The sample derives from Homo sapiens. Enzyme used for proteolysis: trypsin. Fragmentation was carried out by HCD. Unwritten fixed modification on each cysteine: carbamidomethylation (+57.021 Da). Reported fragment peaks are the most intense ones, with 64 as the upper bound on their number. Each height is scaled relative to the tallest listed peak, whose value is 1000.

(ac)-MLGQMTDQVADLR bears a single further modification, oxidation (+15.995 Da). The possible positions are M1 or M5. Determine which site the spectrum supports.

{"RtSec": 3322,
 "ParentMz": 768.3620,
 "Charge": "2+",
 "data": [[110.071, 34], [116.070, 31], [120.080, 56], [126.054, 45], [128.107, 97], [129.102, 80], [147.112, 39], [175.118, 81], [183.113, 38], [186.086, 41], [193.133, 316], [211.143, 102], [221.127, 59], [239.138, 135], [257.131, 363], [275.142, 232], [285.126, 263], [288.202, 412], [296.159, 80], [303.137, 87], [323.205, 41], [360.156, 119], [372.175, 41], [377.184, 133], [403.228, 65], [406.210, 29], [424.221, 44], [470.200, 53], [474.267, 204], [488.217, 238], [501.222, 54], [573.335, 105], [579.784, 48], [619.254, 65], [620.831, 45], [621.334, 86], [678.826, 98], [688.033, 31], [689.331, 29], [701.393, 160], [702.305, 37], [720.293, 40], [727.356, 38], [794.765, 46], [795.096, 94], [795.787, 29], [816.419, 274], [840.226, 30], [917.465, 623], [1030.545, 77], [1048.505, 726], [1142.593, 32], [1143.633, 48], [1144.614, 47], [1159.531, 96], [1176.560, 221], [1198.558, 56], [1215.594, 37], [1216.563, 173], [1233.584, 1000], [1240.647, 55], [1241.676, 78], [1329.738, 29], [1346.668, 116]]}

The modification sits at M1, so the peptide is (ac)-M(ox)LGQMTDQVADLR. The site that agrees with b4 at 488.217, y9 at 1048.505 and y11 at 1233.584 is M1 and not M5.

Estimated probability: 0.99
Fragment assignments:
mz,ion
175.12,y1
186.09,internal-GQ
239.14,b2-CH4SO
275.14,a2
285.13,b2-H2O
288.20,y2
296.16,b3-CH4SO
303.14,b2
360.16,b3
403.23,y3
470.20,b4-H2O
474.27,y4
488.22,b4
573.34,y5
579.78,y10-H2O++
619.25,b5
701.39,y6
720.29,b6
816.42,y7
917.47,y8
1048.51,y9
1159.53,y10-NH3
1176.56,y10
1216.56,y11-NH3
1233.58,y11
1346.67,y12